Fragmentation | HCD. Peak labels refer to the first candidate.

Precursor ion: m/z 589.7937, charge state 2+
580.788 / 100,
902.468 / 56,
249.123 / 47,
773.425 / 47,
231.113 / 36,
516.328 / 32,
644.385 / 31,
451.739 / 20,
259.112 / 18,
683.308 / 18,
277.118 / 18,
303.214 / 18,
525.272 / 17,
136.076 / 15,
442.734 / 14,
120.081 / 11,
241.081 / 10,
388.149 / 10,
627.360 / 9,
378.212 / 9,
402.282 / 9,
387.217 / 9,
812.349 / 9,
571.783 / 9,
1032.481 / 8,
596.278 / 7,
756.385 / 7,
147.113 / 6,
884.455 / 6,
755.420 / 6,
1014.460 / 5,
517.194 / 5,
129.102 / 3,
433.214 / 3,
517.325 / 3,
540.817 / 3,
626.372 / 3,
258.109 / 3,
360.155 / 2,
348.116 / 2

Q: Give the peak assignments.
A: y1 = 147.11, y2 = 303.21, y3 = 402.28, y4 = 516.33, y5 = 644.39, y6 = 773.43, y6²⁺ = 387.22, y7 = 902.47, y7²⁺ = 451.74, y8²⁺ = 525.27, b2 = 277.12, b8 = 1032.48, y1-H2O = 129.10, y5-NH3 = 627.36, y6-H2O = 755.42, y6-H2O²⁺ = 378.21, y7-H2O = 884.46, y7-H2O²⁺ = 442.73, b3-H2O = 388.15, b4-H2O = 517.19, b8-H2O = 1014.46, a2 = 249.12, precursor-H2O²⁺ = 580.79, int. EQ = 258.11, immonium F = 120.08

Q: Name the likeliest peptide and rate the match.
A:
#1 EFEEQNVRK (confident, 99%)